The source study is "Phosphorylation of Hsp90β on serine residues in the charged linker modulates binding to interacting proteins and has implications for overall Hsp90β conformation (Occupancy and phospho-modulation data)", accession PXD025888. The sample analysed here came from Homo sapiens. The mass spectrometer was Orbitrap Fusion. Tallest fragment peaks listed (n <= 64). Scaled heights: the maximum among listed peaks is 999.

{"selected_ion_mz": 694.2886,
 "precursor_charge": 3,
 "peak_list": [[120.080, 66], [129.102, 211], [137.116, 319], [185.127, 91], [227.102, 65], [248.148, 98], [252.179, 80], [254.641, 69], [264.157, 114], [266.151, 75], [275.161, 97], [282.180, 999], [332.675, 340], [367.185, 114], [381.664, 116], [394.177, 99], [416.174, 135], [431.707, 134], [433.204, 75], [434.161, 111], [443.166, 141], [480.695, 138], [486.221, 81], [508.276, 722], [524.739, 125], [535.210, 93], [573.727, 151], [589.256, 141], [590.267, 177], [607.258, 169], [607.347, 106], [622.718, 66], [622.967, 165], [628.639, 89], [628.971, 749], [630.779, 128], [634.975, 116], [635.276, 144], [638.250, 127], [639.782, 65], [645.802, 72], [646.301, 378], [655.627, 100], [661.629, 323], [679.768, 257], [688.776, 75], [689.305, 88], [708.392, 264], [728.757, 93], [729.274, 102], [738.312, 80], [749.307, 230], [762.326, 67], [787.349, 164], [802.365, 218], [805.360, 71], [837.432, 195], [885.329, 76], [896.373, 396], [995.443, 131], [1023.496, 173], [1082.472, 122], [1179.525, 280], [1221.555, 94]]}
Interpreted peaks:
  185.127 y1
  282.180 y2
  508.276 y4
  254.641 y4^2
  607.347 y5
  708.392 y6
  837.432 y7
  1023.496 y9
  762.326 b5
  381.664 b5^2
  622.718 b9^2
  1221.555 y11-H3PO4
  275.161 b4-H3PO4^2
  332.675 b5-H3PO4^2
  416.174 b6-H3PO4^2
  480.695 b7-H3PO4^2
  573.727 b9-H3PO4^2
  638.250 b10-H3PO4^2
  688.776 b11-H3PO4^2
  728.757 b11-H2O^2
  738.312 b12-H3PO4^2
  661.629 parent-H3PO4^3
  227.102 int PE
  120.080 immonium F
Potential peptides:
1. R[Label:13C(6)15N(4)]R[Label:13C(6)15N(4)]FS[Phospho]DS[Phospho]EGEETVPEPR[Label:13C(6)15N(4)] - 99%
Chemical formula: C60[13C]18H125N13[15N]12O36P2
Mass error: -0.1 ppm
Protein match: Battenin (CLN3, Q13286)